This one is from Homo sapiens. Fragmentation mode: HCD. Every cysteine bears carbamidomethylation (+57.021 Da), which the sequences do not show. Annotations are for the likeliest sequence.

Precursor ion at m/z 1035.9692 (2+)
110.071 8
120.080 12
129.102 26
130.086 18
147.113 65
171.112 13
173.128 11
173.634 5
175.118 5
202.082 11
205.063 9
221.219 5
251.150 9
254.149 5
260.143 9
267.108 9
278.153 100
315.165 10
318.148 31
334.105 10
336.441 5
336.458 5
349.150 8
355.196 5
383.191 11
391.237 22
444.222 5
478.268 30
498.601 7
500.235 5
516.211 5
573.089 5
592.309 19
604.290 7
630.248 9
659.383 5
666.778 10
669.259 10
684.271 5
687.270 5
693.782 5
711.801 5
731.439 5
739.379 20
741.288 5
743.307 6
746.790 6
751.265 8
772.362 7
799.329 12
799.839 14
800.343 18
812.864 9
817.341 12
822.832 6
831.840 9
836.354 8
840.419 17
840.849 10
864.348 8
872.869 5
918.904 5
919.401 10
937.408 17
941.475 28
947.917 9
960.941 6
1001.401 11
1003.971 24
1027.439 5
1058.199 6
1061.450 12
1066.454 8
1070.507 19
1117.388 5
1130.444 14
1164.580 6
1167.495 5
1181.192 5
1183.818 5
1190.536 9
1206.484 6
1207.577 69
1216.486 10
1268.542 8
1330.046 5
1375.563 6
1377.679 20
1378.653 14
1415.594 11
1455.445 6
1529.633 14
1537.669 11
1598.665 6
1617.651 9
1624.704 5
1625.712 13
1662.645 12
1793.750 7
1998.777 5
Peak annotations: y1 (147.113), y2 (278.153), y3 (391.237), y4 (478.268), y5 (592.309), y6 (739.379), y7 (840.419), y8 (941.475), y9 (1070.507), y10 (1207.577), y10^2 (604.290), y12 (1377.679), y14^2 (812.864), b2 (171.112), b3 (318.148), b7 (751.265), b8 (864.348), b9 (1001.401), b10 (1130.444), b12^2 (666.778), b15^2 (840.849), b16 (1793.750), y1-18 (129.102), y1-17 (130.086), y2-18 (260.143), y10-17 (1190.536), b3-64 (254.149), b4-64 (383.191), b5-18 (516.211), b6-64 (630.248), b7-64 (687.270), b9-64 (937.408), b10-64 (1066.454), b15-18^2 (831.840), a8 (836.354), p-64^2 (1003.971), p-17^2 (1027.439), NS internal (202.082), GM(+15.99) internal (205.063), IH internal (251.150), HE internal (267.108), NSI internal (315.165), GM(+15.99)E internal (334.105), FNS internal (349.150), immonium H (110.071), immonium F (120.080)
Match: LGM(+15.99)ESCGIHETTFNSIMK
Match probability: 0.99
Modifications: oxidation on M3
Molecular formula: C86H139N23O30S3
Precursor error: +0.9 ppm
Intensity explained: 66%
Bond coverage: 15 of 17
Order not shown by the fragments: L1-G2, S5-C6